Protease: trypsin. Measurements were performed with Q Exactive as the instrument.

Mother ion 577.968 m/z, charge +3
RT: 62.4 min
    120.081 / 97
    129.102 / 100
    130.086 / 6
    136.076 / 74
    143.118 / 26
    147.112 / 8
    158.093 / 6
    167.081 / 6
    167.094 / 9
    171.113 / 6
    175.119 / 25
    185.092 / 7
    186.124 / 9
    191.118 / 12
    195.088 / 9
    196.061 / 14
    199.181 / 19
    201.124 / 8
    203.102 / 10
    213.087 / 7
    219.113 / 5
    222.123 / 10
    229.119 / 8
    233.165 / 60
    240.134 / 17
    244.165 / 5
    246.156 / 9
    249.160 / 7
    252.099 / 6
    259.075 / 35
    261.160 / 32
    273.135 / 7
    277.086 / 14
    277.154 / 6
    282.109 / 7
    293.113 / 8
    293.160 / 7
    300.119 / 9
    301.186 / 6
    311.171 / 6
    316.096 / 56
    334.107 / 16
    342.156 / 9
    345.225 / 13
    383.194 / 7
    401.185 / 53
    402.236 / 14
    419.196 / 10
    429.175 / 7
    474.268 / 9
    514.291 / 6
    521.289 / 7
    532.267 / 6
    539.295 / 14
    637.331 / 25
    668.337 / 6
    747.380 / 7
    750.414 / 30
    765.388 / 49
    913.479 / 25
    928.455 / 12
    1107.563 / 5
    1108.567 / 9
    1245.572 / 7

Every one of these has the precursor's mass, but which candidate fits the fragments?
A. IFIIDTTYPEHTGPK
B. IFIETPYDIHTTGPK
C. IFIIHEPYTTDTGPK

The answer is A, IFIIDTTYPEHTGPK.

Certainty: 0.99
Explained peaks:
120.081,imm(F)
129.102,y1-H2O
130.086,y1-NH3
136.076,imm(Y)
147.112,y1
233.165,a2
244.165,y2
261.160,b2
301.186,y3
383.194,y7^2
402.236,y4
521.289,y5-H2O
539.295,y5
668.337,y6
747.380,y7-H2O
765.388,y7
928.455,y8
1245.572,y11